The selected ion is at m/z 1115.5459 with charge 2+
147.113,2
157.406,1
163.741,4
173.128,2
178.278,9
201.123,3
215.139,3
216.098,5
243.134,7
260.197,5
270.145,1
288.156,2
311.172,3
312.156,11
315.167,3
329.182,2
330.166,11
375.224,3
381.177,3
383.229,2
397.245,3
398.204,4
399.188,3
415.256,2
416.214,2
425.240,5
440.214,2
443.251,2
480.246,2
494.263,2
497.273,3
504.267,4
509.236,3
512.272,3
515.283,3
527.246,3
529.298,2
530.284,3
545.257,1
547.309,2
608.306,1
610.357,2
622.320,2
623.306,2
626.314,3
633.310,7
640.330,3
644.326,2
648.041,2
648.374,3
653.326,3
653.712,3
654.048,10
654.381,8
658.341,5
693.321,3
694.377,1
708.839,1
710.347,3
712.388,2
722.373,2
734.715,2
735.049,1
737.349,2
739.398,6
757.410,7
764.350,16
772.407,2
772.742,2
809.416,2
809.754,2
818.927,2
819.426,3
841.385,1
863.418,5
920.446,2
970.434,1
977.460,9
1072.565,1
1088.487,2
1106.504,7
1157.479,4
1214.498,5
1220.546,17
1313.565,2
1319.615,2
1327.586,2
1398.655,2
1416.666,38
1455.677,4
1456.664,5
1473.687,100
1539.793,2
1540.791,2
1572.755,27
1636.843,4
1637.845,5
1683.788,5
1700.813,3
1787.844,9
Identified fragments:
m/z 147.113: y1
m/z 260.197: y2
m/z 375.224: y3
m/z 504.267: y4
m/z 633.310: y5
m/z 764.350: y6
m/z 863.418: y7
m/z 977.460: y8
m/z 1106.504: y9
m/z 1220.546: y10
m/z 1319.615: y11
m/z 1416.666: y12
m/z 708.839: y12++
m/z 1473.687: y13
m/z 737.349: y13++
m/z 1572.755: y14
m/z 1700.813: y15
m/z 1787.844: y16
m/z 243.134: b2
m/z 330.166: b3
m/z 443.251: b4
m/z 530.284: b5
m/z 658.341: b6
m/z 757.410: b7
m/z 1088.487: y9-H2O
m/z 1398.655: y12-H2O
m/z 1455.677: y13-H2O
m/z 1456.664: y13-NH3
m/z 1683.788: y15-NH3
m/z 312.156: b3-H2O
m/z 425.240: b4-H2O
m/z 512.272: b5-H2O
m/z 640.330: b6-H2O
m/z 739.398: b7-H2O
m/z 215.139: a2
m/z 415.256: a4
m/z 173.128: internal-SL-CO
m/z 201.123: internal-SL
m/z 216.098: internal-SQ
m/z 270.145: internal-SLS-H2O
m/z 288.156: internal-SLS
m/z 311.172: internal-PVN
m/z 315.167: internal-SQV
m/z 329.182: internal-LSQ
m/z 416.214: internal-SLSQ
m/z 440.214: internal-PVNE
m/z 653.326: internal-PVNENV
Possible sequences:
- LESLSQVGPVNENVMEEDLK, confident, 99%
Modified residues: none
Molecular formula: C94H156N24O36S
Calculated monoisotopic mass: 2229.0835 Da
Intensity explained: 72%
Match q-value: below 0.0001
Protein: Zinc finger protein 638 (ZNF638, Q14966)
Residues: 1821-1840
Order not fixed by the main ion series: L1-E2

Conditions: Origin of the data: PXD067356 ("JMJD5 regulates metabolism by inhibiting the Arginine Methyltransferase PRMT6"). Organisms in this study: Homo sapiens and Mus musculus. Sample conditions: genotype: JMJD5 catalytically dead mutant. The peptides come from proteins digested with trypsin. For these measurements the instrument was Orbitrap Fusion Lumos and fragmentation was done by HCD.